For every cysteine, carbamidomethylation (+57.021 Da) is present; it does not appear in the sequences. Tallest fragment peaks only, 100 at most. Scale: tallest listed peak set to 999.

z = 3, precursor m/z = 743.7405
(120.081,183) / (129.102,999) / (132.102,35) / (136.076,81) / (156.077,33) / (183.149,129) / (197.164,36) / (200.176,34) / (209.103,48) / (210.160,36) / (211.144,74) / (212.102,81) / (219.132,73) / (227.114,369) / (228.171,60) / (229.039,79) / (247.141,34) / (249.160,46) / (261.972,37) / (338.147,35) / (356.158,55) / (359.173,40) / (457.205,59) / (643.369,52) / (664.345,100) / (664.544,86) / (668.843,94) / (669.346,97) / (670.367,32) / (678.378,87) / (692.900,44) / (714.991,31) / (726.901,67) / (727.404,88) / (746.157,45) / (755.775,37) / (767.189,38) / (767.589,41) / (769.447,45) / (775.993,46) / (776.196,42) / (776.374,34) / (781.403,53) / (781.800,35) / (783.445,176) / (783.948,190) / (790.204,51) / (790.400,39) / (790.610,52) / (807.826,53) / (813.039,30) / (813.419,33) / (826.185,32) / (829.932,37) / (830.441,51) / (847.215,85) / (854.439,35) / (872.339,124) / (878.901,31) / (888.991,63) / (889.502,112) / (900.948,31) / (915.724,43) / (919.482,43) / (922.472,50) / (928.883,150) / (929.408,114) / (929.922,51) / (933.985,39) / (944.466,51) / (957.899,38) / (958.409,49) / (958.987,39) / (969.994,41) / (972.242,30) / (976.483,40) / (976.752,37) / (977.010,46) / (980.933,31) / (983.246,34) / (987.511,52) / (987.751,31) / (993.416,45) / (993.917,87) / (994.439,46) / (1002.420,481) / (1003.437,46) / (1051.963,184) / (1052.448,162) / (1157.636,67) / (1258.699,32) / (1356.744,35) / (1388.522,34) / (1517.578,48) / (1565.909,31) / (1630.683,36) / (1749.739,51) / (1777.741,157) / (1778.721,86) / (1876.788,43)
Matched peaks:
132.10,y1 +L
219.13,y2 +S
670.37,b6
678.38,b12^2
726.90,b13^2 +P
783.45,b14^2 +L
888.99,b16^2 +PN
781.40,b7-H2O
120.08,immonium F
727.40,b13^2 13C
783.95,b14^2 13C
Match: KLLEGEESRISLPLPNFSSL
Estimated confidence: very likely
Modifications: none
Monoisotopic mass: 2228.2052 Da
Mass error: -2.5 ppm
Intensity explained: 13%
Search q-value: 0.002
From protein: Vimentin (VIM, P08670)
Protein positions: 402-421
Protein's organism: Homo sapiens
Precursor neutral mass: 2228.200 Da
Peptide ends: one end was not made by the enzyme
Order not fixed by the main ion series: K1-E6, E7-L12, P15-N16, F17-S18

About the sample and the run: Species of origin: Homo sapiens. Sample details: material: frontal cortex; clinical group: Alzheimer's disease. Protein cleavage by Lys-N. Precursors were fragmented using HCD; instrument: Orbitrap Eclipse.